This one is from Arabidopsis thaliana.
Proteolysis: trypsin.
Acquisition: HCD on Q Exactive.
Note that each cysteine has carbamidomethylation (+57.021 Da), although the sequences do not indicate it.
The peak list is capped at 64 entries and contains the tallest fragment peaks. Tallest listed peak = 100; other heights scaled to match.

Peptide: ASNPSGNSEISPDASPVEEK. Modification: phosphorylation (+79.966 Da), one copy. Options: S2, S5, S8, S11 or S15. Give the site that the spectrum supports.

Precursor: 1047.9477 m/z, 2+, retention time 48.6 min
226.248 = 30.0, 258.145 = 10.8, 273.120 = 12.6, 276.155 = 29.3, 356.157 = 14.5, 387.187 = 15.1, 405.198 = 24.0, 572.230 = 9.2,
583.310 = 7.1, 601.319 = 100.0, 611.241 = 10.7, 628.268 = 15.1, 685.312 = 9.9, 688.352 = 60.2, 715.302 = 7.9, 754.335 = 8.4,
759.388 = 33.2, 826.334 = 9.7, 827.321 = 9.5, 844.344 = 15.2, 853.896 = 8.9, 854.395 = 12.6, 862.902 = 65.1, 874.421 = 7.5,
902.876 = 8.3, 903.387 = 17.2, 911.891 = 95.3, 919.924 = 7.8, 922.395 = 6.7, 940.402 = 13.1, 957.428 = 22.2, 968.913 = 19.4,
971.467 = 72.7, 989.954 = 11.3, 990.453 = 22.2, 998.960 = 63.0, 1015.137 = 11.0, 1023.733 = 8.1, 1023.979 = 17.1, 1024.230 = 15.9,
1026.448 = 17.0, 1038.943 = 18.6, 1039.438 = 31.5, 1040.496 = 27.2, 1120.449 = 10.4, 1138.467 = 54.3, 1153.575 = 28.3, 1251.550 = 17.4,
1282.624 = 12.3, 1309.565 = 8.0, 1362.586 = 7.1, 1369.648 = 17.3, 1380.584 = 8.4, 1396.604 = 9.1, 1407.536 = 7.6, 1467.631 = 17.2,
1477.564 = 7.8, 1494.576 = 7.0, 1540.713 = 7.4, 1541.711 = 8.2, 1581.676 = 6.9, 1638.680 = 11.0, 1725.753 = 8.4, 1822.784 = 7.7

The modified residue is S11: ASNPSGNSEIS[+79.9663]PDASPVEEK. Compatible with b10 at 957.428, y10 at 1138.467 and y11 at 1251.550: S11. Not compatible: S8. S11, not S15, is consistent with y6 at 688.352, y7 at 759.388 and y9 at 971.467. The ion evidence from b10 at 957.428, y10 at 1138.467 and y11 at 1251.550 matches a modified S11 and not a modification on S5.

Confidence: 0.99
Ions assigned: 601.319: y5, 911.891: y17(2+), 971.467: y9, 862.902: y17-98(2+), 998.960: p-98(2+), 688.352: y6, 1138.467: y10, 759.388: y7, 1039.438: p-17(2+), 276.155: y2, 1153.575: y11-98, 1040.496: y10-98, 405.198: y3, 957.428: b10, 968.913: y18(2+), 1038.943: p-18(2+), 1251.550: y11, 1369.648: y13-98, 1467.631: y13, 1026.448: b11-98, 844.344: b9, 387.187: y3-18, 628.268: b7, 356.157: internal NPSG, 940.402: b10-17, 273.120: b3, 1282.624: y12-98, 1638.680: y15, 258.145: y2-18, 611.241: b7-17, 1120.449: y10-18, 826.334: b9-18, 827.321: b9-17, 572.230: internal PSGNSE, 1396.604: b15-98, 1380.584: y12, 1541.711: y15-98+i, 1309.565: b14-98, 715.302: b8, 919.924: y18-98(2+), 1822.784: y17, 1407.536: b14, 874.421: y8, 1540.713: y15-98, 1362.586: y12-18, 583.310: y5-18, 1494.576: b15, 1581.676: y14